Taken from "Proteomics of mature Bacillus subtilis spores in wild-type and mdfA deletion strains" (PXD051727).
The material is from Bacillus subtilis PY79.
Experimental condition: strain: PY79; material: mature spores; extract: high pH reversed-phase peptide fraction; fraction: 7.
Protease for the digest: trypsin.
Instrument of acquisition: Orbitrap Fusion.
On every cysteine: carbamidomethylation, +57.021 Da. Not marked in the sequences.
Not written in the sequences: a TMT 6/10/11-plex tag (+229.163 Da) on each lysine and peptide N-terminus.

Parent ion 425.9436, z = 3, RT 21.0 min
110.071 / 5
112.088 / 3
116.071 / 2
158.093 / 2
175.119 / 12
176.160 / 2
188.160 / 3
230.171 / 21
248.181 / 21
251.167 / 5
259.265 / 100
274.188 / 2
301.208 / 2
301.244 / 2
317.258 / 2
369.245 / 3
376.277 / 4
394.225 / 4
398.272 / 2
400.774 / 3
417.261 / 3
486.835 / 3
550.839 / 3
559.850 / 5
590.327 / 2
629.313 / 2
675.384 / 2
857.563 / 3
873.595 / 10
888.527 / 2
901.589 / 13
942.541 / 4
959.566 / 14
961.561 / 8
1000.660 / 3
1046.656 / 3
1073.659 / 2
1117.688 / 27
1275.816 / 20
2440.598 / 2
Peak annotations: 175.119 = y1 +R | 590.327 = y6 | 400.774 = b4(2+) | 901.589 = b5 +T | 1000.660 = b6 +V | 158.093 = y1-NH3 | 301.244 = a1 | 873.595 = a5 | 1275.816 = precursor | 112.088 = immonium R-NH3 | 230.171 = intact tag
Leading candidate: VKGGTVTR
Confidence in the match: 90%
Competing matches: n/a
Molecular formula: C50[13C]8H104N14[15N]2O15; Monoisotopic mass: 1274.8076 Da; Share of listed intensity explained: 27%; Bonds covered: 5 of 7; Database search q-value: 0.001; Organism: Bacillus subtilis; Measured neutral mass: 1274.809 Da; Order not fixed by the main ion series: V1-K2